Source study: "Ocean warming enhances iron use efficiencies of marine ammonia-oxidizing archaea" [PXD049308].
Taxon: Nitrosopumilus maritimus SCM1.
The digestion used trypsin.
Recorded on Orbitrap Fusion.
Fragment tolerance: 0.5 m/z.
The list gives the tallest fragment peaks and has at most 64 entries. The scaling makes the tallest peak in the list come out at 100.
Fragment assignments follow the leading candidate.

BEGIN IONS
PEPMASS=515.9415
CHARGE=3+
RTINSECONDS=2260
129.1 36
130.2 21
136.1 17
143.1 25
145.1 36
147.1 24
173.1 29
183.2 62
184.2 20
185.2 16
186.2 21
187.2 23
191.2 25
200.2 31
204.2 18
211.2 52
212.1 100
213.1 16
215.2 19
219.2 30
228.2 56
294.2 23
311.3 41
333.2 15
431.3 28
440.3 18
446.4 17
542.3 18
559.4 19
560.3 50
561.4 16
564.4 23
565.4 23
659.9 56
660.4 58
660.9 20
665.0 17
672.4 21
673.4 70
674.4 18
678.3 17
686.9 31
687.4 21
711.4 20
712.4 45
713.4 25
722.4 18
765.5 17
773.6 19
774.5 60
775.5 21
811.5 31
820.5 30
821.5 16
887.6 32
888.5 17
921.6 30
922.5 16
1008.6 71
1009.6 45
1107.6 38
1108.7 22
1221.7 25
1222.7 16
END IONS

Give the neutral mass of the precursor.
First m/z − 1.00728, then × 3: 1544.803 Da.

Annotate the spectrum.
147.1 = y1, 294.2 = y2, 431.3 = y3, 560.3 = y4, 673.4 = y5, 820.5 = y6, 921.6 = y7, 1008.6 = y8, 1107.6 = y9, 1221.7 = y10, 659.9 = y11 2+, 440.3 = y11 3+, 228.2 = b2, 129.1 = y1-H2O, 542.3 = y4-H2O, 211.2 = b2-NH3, 200.2 = a2, 561.4 = y4 M+1, 674.4 = y5 M+1, 821.5 = y6 M+1, 922.5 = y7 M+1, 1009.6 = y8 M+1, 1108.7 = y9 M+1, 1222.7 = y10 M+1

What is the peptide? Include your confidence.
{"LNPNVSTFIEHFK": "almost certain"}

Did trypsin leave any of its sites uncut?
None present.